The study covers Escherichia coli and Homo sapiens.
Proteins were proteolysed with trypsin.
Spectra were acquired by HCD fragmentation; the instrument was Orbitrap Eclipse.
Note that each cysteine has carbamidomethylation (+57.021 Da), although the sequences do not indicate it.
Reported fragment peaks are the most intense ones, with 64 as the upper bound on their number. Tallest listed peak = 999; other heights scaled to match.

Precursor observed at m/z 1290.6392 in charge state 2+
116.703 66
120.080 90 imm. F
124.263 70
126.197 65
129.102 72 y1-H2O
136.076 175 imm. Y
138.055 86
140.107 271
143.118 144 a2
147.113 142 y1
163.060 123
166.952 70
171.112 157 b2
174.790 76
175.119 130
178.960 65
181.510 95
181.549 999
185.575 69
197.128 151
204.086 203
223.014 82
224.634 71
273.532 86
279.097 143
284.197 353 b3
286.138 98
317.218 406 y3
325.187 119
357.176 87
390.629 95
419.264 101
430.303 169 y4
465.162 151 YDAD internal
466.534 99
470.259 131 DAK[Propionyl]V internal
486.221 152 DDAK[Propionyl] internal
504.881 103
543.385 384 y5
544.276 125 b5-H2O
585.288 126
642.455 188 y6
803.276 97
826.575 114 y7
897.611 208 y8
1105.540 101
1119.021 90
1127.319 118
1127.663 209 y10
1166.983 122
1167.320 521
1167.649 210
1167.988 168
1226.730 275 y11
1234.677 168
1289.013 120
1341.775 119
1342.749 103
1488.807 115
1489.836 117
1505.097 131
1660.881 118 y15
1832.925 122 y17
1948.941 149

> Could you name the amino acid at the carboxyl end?
Lysine, symbol K.

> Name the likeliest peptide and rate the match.
LGIYDADGDGDFDVDDAK[Propionyl]VLLGLK (confidence 0.90)

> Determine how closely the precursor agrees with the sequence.
Calc. m/z 1290.6394, error -0.2 ppm.